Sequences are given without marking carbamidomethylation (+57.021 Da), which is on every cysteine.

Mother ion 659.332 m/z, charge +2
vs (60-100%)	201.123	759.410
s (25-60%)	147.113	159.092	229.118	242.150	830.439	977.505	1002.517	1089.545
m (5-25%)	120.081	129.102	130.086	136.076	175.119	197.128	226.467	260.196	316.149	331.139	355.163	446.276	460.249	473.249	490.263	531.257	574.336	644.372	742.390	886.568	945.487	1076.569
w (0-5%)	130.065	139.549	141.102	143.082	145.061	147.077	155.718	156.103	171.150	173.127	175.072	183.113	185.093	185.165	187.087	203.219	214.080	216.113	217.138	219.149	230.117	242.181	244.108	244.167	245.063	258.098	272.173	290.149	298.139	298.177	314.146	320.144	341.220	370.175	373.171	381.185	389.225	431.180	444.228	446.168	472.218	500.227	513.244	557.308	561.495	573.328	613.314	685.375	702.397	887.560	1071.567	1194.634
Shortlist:
1) DLSGWGQQWLK, firm, 99%
Bonds covered: 9 of 10; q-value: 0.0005; Measured neutral mass: 1316.649 Da
Explained peaks: 129.10 is y1-H2O | 130.09 is y1-NH3 | 145.06 is int(SG) | 147.11 is y1 | 159.09 is imm(W) | 201.12 is a2 | 216.11 is int(GW-CO) | 229.12 is b2 | 244.11 is int(GW) | 260.20 is y2 | 298.14 is b3-H2O | 314.15 is int(GQQ) | 316.15 is b3 | 331.14 is int(SGW) | 355.16 is b4-H2O | 373.17 is b4 | 446.28 is y3 | 473.25 is y7++ | 500.23 is int(WGQQ) | 557.31 is y4-NH3 | 574.34 is y4 | 702.40 is y5 | 742.39 is y6-NH3 | 759.41 is y6 | 945.49 is y7 | 1002.52 is y8 | 1089.55 is y9

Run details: Conditions of this sample: organism: Mycobacterium smegmatis; material: cell lysate immunoprecipitate; treatment: anti-FLAG pull-down; time: 12 h growth. Protease: trypsin. Spectra were recorded on orbitrap using HCD fragmentation.